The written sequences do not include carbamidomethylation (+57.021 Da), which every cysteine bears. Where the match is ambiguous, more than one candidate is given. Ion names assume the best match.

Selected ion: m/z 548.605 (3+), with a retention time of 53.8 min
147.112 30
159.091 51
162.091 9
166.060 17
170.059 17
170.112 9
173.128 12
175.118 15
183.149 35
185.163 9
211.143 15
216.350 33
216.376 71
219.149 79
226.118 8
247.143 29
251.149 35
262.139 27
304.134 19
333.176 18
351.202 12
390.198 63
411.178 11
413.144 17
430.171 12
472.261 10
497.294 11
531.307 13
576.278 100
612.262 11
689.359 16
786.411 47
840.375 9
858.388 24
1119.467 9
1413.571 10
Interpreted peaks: 147.11 y1, 262.14 y2, 333.18 y3, 390.20 y4, 576.28 y5, 689.36 y6, 786.41 y7, 247.14 b2, 858.39 b7, 840.38 b7-H2O, 219.15 a2, 183.15 int(PI-CO), 211.14 int(PI), 251.15 int(IH), 411.18 int(IHC), 430.17 int(WGAD), 159.09 imm W
Rank 1: FVIHCNSPIWGADK [very high]
Formula: C75H110N20O20S; Cleavages seen: 8 of 13; Protein: MacroH2A.1 histone (MACROH2A1, A0AAA9T2Q5); Measured neutral mass: 1642.793 Da; Stretches of unproven order: F1-V2, I3-S7

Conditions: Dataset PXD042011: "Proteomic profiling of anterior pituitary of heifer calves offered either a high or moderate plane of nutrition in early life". Species: Bos taurus. The sample: material: anterior pituitary; time: 21 weeks of age. The protease here was trypsin. MS2 spectra: HCD, acquired on Q Exactive HF.